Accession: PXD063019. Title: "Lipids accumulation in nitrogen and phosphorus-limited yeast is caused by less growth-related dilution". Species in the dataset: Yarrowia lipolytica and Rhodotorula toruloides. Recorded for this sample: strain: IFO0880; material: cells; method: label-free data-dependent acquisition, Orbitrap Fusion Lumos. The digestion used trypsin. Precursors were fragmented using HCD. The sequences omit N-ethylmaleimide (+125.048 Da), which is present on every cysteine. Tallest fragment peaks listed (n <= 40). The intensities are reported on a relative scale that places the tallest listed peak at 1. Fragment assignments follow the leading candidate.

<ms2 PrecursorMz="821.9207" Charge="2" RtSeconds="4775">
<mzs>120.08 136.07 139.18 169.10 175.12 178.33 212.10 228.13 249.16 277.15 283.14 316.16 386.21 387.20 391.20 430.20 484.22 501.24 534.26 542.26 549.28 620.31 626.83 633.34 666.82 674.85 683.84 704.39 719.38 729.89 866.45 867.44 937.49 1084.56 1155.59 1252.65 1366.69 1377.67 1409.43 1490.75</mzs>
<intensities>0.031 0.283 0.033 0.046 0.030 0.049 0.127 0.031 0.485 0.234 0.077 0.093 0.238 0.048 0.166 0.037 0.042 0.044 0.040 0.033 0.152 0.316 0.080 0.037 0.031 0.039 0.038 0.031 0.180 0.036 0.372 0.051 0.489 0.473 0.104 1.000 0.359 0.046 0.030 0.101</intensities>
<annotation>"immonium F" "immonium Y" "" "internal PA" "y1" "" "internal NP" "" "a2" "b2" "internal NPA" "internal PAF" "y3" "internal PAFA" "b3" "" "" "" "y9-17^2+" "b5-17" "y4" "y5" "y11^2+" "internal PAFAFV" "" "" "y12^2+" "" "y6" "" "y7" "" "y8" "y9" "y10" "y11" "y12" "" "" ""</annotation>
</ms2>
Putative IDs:
1. YINPAFAFVAYPNR, 99%
Modified residues: none | Mass error: -2.1 ppm | Explained intensity: 90% | Bond coverage: 11 of 13 | Residues whose order the peaks leave open: Y1-I2, P12-N13